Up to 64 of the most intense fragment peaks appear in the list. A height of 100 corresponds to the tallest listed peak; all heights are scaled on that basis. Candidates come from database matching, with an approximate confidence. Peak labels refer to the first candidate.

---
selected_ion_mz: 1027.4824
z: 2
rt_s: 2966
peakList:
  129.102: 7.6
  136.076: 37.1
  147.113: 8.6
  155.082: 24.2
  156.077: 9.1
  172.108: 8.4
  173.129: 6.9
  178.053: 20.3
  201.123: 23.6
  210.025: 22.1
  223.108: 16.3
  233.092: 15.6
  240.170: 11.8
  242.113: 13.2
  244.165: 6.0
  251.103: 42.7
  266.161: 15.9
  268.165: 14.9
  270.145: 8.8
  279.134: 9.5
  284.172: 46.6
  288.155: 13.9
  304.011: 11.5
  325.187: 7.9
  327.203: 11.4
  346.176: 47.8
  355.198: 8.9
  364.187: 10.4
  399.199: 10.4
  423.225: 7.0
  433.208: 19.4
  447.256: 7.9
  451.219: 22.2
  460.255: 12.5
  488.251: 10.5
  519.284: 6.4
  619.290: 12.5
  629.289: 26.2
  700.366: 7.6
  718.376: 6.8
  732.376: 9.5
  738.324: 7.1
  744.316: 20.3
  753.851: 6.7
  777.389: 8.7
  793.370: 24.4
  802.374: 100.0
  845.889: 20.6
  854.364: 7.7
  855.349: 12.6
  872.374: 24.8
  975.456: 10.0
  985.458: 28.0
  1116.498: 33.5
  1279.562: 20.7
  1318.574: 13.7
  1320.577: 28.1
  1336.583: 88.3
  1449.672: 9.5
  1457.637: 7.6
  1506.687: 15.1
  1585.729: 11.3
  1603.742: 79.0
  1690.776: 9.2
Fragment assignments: [(129.102, "y(1)-H2O"), (136.076, "immonium Y"), (147.113, "y(1)"), (155.082, "PG internal"), (173.129, "SL-CO internal"), (201.123, "SL internal"), (223.108, "a(2)"), (233.092, "b(2)-H2O"), (242.113, "SPG internal"), (251.103, "b(2)"), (266.161, "y(2)-H2O"), (268.165, "PGI internal"), (270.145, "SLS-H2O internal"), (284.172, "y(2)"), (288.155, "SLS internal"), (325.187, "PGIG internal"), (346.176, "b(3)-H2O"), (355.198, "LSPG internal"), (364.187, "b(3)"), (399.199, "y(3)"), (423.225, "a(4)"), (433.208, "b(4)-H2O"), (451.219, "b(4)"), (488.251, "PGIGY internal"), (619.290, "PGIGYM internal"), (629.289, "y(5)"), (700.366, "b(7)-H2O"), (718.376, "b(7)"), (744.316, "y(6)"), (753.851, "y(13)^2"), (793.370, "y(14)-H2O^2"), (802.374, "y(14)^2"), (845.889, "y(15)^2"), (854.364, "y(7)-H2O"), (855.349, "y(7)-NH3"), (872.374, "y(7)"), (985.458, "y(8)"), (1116.498, "y(9)"), (1279.562, "y(10)"), (1318.574, "y(11)-H2O"), (1336.583, "y(11)"), (1449.672, "y(12)"), (1506.687, "y(13)"), (1585.729, "y(14)-H2O"), (1603.742, "y(14)"), (1690.776, "y(15)")]
Best candidate: YSLSPGIGYMIQDTEDHK
Match probability: 99%
Chemical formula: C90H136N22O31S
Precursor error: +1.9 ppm
Matched intensity: 83%
Bonds covered: 15 of 17
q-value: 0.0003
Protein match: Inactive protein-arginine deiminase type-6 (PADI6, Q6TGC4)
Taxon: Homo sapiens
Observed mass: 2052.950 Da
Order not fixed by the main ion series: Y1-S2, T14-E15

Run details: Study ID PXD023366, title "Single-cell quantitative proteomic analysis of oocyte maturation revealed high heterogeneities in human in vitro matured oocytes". The sample analysed here came from Homo sapiens. Sample conditions: material: oocyte (single cell); time: metaphase II; treatment: in vivo maturation. Peptides were generated by digestion with trypsin. Run on Q Exactive HF, fragmented with HCD.